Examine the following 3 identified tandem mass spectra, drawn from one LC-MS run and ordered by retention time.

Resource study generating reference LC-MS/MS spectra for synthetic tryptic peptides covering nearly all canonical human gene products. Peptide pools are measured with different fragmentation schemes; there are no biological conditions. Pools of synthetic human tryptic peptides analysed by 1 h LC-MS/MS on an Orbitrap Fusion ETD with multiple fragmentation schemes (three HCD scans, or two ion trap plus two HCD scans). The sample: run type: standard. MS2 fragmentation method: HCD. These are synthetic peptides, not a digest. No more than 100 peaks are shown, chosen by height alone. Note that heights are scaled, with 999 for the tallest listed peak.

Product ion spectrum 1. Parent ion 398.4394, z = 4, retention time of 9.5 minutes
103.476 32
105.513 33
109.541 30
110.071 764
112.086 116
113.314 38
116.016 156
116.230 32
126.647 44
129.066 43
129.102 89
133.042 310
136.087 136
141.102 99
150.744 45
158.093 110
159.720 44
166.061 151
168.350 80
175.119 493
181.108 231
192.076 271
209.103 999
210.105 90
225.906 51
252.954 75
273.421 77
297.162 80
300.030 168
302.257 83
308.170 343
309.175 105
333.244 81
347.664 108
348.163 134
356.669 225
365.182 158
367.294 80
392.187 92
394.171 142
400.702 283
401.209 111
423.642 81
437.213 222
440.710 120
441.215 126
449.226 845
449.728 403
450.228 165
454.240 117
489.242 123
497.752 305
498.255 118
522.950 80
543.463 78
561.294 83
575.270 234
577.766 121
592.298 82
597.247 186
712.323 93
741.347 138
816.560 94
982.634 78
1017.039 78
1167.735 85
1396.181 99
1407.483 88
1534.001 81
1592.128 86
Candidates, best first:
1. AHVEC[Carbamidomethyl]PPAHTC[Carbamidomethyl]RR [confident]
Peak annotations: [(110.07, "H immonium"), (112.09, "R-NH3 immonium"), (133.04, "C(cam) immonium"), (158.09, "y1-NH3"), (175.12, "y1"), (181.11, "a2"), (209.10, "b2"), (210.11, "b2 M+1"), (308.17, "b3"), (309.18, "b3 M+1"), (356.67, "y5-NH3(2+)"), (365.18, "y5(2+)"), (392.19, "y6-NH3(2+)"), (400.70, "y6(2+)"), (437.21, "b4"), (440.71, "y7-NH3(2+)"), (441.22, "y7-NH3(2+) M+1"), (449.23, "y7(2+)"), (449.73, "y7(2+) M+1"), (450.23, "y7(2+) M+2"), (489.24, "y8-NH3(2+)"), (497.75, "y8(2+)"), (498.26, "y8(2+) M+1"), (575.27, "y4-NH3"), (577.77, "y9(2+)"), (592.30, "y4"), (597.25, "b5"), (712.32, "y5-NH3")]

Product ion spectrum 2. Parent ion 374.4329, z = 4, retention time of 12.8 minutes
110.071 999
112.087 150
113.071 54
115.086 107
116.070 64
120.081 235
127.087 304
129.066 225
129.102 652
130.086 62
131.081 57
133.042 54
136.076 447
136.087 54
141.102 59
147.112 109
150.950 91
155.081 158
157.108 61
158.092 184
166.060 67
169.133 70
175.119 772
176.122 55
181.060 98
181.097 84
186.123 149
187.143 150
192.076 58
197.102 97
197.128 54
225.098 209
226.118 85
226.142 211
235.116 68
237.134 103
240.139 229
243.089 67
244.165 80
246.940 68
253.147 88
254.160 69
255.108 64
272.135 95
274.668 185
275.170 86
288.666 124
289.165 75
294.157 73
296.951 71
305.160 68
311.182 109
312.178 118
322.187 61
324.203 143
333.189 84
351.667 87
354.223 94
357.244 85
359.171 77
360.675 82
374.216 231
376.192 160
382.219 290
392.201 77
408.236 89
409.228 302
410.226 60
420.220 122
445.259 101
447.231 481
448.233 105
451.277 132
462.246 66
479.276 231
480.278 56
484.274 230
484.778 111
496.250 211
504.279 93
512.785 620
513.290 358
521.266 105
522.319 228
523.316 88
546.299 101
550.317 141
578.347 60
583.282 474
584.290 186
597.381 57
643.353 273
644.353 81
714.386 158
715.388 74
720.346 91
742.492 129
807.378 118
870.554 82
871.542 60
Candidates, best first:
1. QC[Carbamidomethyl]GKTLSHSSSFR [confident]
Peak annotations: [(110.07, "H immonium"), (112.09, "R-NH3 immonium"), (120.08, "F immonium"), (133.04, "C(cam) immonium"), (157.11, "y1-H2O"), (158.09, "y1-NH3"), (175.12, "y1"), (176.12, "y1 M+1"), (305.16, "y2-NH3"), (322.19, "y2"), (351.67, "y6-H2O(2+)"), (360.68, "y6(2+)"), (496.25, "y4"), (583.28, "y5"), (584.29, "y5 M+1"), (720.35, "y6"), (807.38, "y7")]

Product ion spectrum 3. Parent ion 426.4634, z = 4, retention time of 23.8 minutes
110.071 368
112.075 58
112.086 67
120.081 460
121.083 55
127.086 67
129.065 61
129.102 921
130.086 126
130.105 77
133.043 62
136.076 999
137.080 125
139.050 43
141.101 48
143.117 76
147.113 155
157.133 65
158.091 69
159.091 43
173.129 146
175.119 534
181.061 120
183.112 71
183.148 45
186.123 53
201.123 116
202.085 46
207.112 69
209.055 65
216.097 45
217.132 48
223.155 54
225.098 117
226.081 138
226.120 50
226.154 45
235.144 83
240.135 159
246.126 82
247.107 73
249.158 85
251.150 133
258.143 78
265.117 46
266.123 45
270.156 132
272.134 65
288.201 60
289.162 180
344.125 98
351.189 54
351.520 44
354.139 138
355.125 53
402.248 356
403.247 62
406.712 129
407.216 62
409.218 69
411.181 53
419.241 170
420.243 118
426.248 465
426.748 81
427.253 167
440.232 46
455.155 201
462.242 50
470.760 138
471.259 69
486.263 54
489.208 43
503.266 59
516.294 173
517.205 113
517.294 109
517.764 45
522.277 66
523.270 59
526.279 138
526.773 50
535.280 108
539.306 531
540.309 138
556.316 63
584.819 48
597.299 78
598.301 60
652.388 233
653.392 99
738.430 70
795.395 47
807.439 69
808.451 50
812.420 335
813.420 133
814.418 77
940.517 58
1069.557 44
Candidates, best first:
1. QNEYVEKC[Carbamidomethyl]IHLNR [confident]
Peak annotations: [(110.07, "H immonium"), (112.09, "R-NH3 immonium"), (133.04, "C(cam) immonium"), (136.08, "Y immonium"), (137.08, "Y immonium M+1"), (158.09, "y1-NH3"), (175.12, "y1"), (223.16, "int(IH-CO)"), (225.10, "b2-H2O"), (226.08, "b2-NH3"), (240.14, "int(EK-H2O)"), (251.15, "int(IH)"), (258.14, "int(EK)"), (270.16, "y4(2+)"), (272.13, "y2-NH3"), (289.16, "y2"), (354.14, "b3-H2O"), (355.13, "b3-NH3"), (402.25, "y3"), (403.25, "y3 M+1"), (406.71, "y6(2+)"), (407.22, "y6(2+) M+1"), (411.18, "int(C[Carbamidomethyl]IH)"), (462.24, "y7-NH3(2+)"), (470.76, "y7(2+)"), (471.26, "y7(2+) M+1"), (517.21, "b4-H2O"), (522.28, "y4-NH3"), (526.28, "y8-H2O(2+)"), (526.77, "y8-NH3(2+)"), (535.28, "y8(2+)"), (539.31, "y4"), (540.31, "y4 M+1"), (584.82, "y9(2+)"), (652.39, "y5"), (653.39, "y5 M+1"), (795.40, "y6-NH3"), (812.42, "y6"), (813.42, "y6 M+1"), (814.42, "y6 M+2"), (940.52, "y7"), (1069.56, "y8")]